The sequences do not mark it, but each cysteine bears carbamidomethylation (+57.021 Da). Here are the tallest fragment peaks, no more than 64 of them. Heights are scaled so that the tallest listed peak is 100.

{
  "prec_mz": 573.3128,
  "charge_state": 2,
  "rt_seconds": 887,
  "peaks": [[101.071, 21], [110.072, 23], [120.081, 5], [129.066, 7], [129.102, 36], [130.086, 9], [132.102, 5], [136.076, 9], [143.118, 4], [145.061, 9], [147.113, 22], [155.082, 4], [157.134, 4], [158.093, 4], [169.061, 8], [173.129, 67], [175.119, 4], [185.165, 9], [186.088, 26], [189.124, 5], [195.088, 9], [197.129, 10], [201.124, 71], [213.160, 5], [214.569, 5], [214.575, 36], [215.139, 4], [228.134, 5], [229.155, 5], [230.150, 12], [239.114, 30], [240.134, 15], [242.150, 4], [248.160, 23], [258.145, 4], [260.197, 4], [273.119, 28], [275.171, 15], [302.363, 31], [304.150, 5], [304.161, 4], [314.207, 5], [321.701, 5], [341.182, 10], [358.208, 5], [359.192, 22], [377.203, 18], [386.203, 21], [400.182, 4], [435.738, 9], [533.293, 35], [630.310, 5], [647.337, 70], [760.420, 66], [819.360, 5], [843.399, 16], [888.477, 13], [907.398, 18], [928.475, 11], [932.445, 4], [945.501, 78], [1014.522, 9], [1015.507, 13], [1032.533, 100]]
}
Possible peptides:
1. ISGQINGVETK 99%
Mods: none | Molecular formula: C48H84N14O18 | Error: +2.0 ppm | Order not fixed by the main ion series: G7-V8
Peak assignments: 101.071 [imm(Q)], 129.102 [y1-H2O], 130.086 [y1-NH3], 145.061 [int. SG], 147.113 [y1], 158.093 [int. GQ-CO], 173.129 [a2], 186.088 [int. GQ], 201.124 [b2], 228.134 [int. IN], 230.150 [a3], 240.134 [b3-H2O], 242.150 [int. QI], 248.160 [y2], 258.145 [b3], 273.119 [int. SGQ], 358.208 [a4], 359.192 [y3-H2O], 377.203 [y3], 386.203 [b4], 400.182 [int. NGVE], 435.738 [y8-H2O++], 533.293 [y5], 630.310 [y6-NH3], 647.337 [y6], 760.420 [y7], 888.477 [y8], 928.475 [y9-NH3], 945.501 [y9], 1014.522 [y10-H2O], 1015.507 [y10-NH3], 1032.533 [y10]

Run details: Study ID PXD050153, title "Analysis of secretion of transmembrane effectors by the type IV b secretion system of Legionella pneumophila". The origin of the sample is Legionella pneumophila. The peptides come from proteins digested with trypsin. MS instrument: Q Exactive | fragmentation: HCD.